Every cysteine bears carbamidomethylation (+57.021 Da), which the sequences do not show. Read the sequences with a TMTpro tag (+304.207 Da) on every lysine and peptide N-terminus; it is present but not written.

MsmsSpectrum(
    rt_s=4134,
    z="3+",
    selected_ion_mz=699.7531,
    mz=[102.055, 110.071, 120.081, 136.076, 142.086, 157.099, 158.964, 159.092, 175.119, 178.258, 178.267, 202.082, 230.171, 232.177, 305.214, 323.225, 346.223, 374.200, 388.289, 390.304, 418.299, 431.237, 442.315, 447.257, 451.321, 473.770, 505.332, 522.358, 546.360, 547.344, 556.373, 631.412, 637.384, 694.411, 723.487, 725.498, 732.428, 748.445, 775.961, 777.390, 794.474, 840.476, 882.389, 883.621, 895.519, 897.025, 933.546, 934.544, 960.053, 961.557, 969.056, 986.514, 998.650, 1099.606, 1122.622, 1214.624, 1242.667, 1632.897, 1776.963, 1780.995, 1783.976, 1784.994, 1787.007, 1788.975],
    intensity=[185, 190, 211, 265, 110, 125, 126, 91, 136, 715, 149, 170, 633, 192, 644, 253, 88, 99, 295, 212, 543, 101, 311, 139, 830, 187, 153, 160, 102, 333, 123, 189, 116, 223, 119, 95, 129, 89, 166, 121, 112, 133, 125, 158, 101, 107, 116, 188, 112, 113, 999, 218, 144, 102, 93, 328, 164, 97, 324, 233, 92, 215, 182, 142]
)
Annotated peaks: y1 = 451.32, y2 = 883.62, y2++ = 442.32, y3 = 998.65, y4++ = 556.37, y7++ = 775.96, y8++ = 840.48, b1 = 418.30, b2 = 547.34, b3 = 694.41, b5 = 986.51, b6 = 1099.61, b7 = 1214.62, a1 = 390.30, imm. E = 102.06, imm. F = 120.08, imm. Y = 136.08, intact tag = 305.21
Suggested sequence: IEFYELDKK (high)
Modifications: only the fixed ones | Molecular formula: C80[13C]21H160N14[15N]6O26 | Mass error: +1.7 ppm | Backbone bonds with an ion: 7 of 8 | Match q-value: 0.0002 | Source protein: Phosphomannomutase 2 (Pmm2, Q9Z2M7) | Location: 138-146 | Taxon: Mus musculus | Observed mass: 2096.237 Da

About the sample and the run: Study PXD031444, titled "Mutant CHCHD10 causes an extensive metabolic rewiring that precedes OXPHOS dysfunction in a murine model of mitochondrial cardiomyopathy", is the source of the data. The sample under study is from Mus musculus. The sample: material: heart. Digest: trypsin. Acquisition details: instrument Orbitrap Fusion Lumos, fragmentation HCD.